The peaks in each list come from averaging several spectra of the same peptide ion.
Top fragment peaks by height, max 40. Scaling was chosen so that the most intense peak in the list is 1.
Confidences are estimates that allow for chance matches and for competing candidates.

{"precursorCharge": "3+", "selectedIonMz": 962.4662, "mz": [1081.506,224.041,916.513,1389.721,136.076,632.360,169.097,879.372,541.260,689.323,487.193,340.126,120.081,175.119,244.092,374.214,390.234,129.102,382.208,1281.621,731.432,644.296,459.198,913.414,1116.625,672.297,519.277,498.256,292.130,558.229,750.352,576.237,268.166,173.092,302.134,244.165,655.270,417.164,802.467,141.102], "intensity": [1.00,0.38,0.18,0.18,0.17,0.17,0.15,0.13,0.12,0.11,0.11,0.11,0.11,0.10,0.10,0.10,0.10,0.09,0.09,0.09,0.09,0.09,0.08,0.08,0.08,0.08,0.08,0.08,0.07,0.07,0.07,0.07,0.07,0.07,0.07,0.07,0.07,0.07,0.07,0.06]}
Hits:
1. TAEDYLGEPVTEAVI(+15.99)TVPAYFNDAQR 0.90
Elemental formula: C128H193N31O45; Monoisotopic mass: 2884.3767 Da; Bond coverage: 9 of 25; Source protein: Chaperone protein DnaK (dnaK, P0A6Y8); Protein's organism: Escherichia coli; Stretches of unproven order: T1-A2, Y5-E8, P9-I15, T16-V17, P18-A19, Y20-D23, A24-Q25
What each peak is: 120.08 -> Imm-F; 136.08 -> Imm-Y; 141.10 -> int. PA-CO; 169.10 -> int. PA; 173.09 -> b2; 175.12 -> y1; 268.17 -> int. VPA; 302.13 -> b3; 374.21 -> y3; 417.16 -> b4; 498.26 -> int. PVTEA; 541.26 -> y9++; 879.37 -> b8; 913.41 -> y7; 1081.51 -> y9; 1281.62 -> y11

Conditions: The sample originates from Escherichia coli. The method of fragmentation was HCD.